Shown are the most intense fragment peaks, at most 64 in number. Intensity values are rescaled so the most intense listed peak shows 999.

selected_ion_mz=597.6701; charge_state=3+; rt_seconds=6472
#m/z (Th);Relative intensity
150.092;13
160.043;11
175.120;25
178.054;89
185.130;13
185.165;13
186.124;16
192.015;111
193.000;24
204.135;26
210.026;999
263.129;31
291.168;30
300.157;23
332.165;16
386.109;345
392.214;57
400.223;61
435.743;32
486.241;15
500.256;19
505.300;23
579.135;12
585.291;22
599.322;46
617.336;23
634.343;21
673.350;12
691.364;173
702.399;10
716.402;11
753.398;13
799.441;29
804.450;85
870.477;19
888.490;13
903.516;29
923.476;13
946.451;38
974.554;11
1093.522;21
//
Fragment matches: 204.14 is y2, 291.17 is y3, 392.21 is y4, 505.30 is y5, 634.34 is y6, 691.36 is y7, 804.45 is y8, 903.52 is y9, 974.55 is y10, 185.13 is b2, 332.17 is b3, 617.34 is b6, 716.40 is b7, 888.49 is b9, 186.12 is y2-18, 673.35 is y7-18, 500.26 is b5-18, 599.32 is b6-18, 799.44 is b8-18, 870.48 is b9-18, 300.16 is int(LGE)
Candidate: IAM[+15.9949]VSVVTAVLGEITSGK (prob. 99%)
Modified residues: oxidation on M3
Monoisotopic mass: 1789.9859 Da
Mass error: +1.4 ppm
Matched intensity: 27%
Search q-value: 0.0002
Order taken from the database: I1-A2, V4-V6, G17-K18

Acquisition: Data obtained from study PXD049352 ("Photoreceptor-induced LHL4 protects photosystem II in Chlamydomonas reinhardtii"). The sample originates from Chlamydomonas reinhardtii. Protein cleavage by trypsin. The experiment used Orbitrap Exploris 480 as its mass spectrometer.